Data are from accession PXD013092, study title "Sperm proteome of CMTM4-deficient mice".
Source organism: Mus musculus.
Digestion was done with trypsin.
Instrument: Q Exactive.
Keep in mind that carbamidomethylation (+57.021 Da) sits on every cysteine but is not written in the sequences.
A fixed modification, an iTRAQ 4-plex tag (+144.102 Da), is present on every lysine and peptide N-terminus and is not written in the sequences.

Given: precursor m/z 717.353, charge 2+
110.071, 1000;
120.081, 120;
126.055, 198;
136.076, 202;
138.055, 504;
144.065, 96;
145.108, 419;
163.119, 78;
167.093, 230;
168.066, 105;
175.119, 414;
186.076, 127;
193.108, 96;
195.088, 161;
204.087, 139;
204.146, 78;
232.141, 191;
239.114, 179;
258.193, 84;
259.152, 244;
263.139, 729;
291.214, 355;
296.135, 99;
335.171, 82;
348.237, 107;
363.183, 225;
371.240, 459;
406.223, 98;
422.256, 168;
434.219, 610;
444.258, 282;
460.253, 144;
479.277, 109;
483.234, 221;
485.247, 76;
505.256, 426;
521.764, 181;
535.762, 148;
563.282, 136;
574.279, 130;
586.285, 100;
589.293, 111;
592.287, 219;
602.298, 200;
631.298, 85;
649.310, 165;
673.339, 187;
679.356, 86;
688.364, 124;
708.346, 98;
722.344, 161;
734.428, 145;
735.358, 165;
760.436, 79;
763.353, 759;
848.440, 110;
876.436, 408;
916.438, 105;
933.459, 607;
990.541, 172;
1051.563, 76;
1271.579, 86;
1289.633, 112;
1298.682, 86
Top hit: SMAASGNLGHTPF
Estimated confidence: very strong
Formula: C59[13C]3H96N17[15N]O19S | Monoisotopic mass: 1432.6891 Da | Backbone bonds with an ion: 11 of 12 | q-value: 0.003 | Protein match: Cytochrome b-c1 complex subunit 2, mitochondrial (Uqcrc2, Q9DB77) | Organism: Mus musculus | Measured neutral mass: 1432.691 Da | Termini: one end was not made by the enzyme | Residues whose order the peaks leave open: P12-F13
Explained peaks: 263.139 y2+; 232.141 b1+; 363.183 b2+; 434.219 b3+; 505.256 b4+; 592.287 b5+; 649.310 b6+; 763.353 b7+; 876.436 b8+; 933.459 b9+; 535.762 b10++; 586.285 b11++; 483.234 y4-H2O+; 574.279 b5-H2O+; 631.298 b6-H2O+; 916.438 b9-NH3+; 204.146 a1+; 406.223 a3+; 735.358 a7+; 848.440 a8+; 708.346 prec-H2O++; 167.093 GH-CO internal; 195.088 GH internal; 239.114 HT internal; 296.135 GHT internal; 110.071 imm(H); 120.081 imm(F); 145.108 intact tag